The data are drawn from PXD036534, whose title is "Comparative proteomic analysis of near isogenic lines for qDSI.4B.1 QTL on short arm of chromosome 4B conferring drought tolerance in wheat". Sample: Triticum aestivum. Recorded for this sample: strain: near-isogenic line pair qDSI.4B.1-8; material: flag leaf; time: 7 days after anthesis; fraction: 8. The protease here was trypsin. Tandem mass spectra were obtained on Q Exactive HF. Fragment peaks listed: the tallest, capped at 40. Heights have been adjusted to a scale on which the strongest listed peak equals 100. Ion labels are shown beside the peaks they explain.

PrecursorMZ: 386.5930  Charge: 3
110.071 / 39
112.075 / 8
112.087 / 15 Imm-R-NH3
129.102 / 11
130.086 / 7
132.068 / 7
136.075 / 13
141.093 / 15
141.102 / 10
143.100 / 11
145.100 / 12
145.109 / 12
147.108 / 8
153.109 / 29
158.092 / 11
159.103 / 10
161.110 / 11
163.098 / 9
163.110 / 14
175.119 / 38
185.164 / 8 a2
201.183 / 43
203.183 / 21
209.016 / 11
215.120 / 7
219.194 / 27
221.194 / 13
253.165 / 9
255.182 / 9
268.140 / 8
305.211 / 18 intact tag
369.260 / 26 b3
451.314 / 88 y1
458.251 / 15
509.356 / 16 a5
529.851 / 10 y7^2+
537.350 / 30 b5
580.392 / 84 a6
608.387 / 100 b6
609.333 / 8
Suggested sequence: VLRPAAVK[iTRAQ8plex]
Match probability: 98%
Competing matches: none in contention
Formula: C46[13C]7H96N15[15N]O12
Calculated monoisotopic mass: 1156.7599 Da
Precursor mass error: -2.3 ppm
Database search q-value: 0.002
Measured neutral mass: 1156.757 Da
Residues whose order the peaks leave open: L2-R3, P4-A5